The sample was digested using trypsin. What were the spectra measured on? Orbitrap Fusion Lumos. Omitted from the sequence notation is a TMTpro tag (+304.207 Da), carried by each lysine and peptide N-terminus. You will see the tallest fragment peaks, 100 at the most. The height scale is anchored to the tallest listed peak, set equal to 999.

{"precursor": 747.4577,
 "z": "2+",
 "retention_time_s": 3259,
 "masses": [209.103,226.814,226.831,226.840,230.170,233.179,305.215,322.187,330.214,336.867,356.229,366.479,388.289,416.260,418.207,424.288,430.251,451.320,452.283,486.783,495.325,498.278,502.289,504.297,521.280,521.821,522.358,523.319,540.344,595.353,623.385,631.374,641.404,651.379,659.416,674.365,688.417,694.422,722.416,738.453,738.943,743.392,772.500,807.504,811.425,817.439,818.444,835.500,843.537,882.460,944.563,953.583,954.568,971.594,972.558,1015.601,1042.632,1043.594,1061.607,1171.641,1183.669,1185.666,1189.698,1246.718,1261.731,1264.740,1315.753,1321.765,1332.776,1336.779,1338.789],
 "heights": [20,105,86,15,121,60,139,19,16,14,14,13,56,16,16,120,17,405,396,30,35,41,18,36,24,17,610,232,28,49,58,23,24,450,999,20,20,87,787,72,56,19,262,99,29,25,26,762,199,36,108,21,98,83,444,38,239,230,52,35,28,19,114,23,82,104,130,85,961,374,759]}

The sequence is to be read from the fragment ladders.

Given a precursor m/z of 747.4577 and a charge of 2+, the neutral mass equals 1492.901 Da.

y ladder as read from the C-terminus, with water plus a proton (19.018) as the base:
y1 451.320: +432.302 = K(+304.21)
y2 522.358: +71.038 = A
y3 659.416: +137.058 = H
y4 772.500: +113.084 = L/I
y5 843.537: +71.037 = A
y6 971.594: +128.057 = Q
y7 1042.632: +71.038 = A
Step from the last y ion to MH+: 451.28 = F with the terminal +304.21

Stepping through the b ions from the N-terminus, beginning from a proton (1.007):
b1 452.283: +451.276 = F with the terminal +304.21
b2 523.319: +71.036 = A
b3 651.379: +128.060 = Q
b4 722.416: +71.037 = A
b5 835.500: +113.084 = L/I
b6 972.558: +137.058 = H
b7 1043.594: +71.036 = A
Taking water and the last b ion from MH+ leaves 432.30 = K(+304.21)

matched_peptide = FAQAIHAK; calculated_mass = 1492.901 Da. Note that the steps do not separate L from I.

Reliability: 0.99
Annotated peaks: 659.416: y3 | 722.416: b4 | 835.500: b5 | 522.358: y2 | 651.379: b3 | 972.558: b6 | 451.320: y1 | 452.283: b1 | 772.500: y4 | 1042.632: y7 | 523.319: b2 | 1043.594: b7 | 843.537: y5 | 305.215: whole tag | 424.288: a1 | 944.563: a6 | 807.504: a5 | 954.568: y6-NH3 | 694.422: a4 | 971.594: y6 | 738.453: prec-H2O^2+ | 623.385: a3 | 738.943: prec-NH3^2+ | 1015.601: a7 | 495.325: a2 | 486.783: b6^2+ | 641.404: y3-H2O | 209.103: internal HA | 322.187: internal AIH | 521.821: y7^2+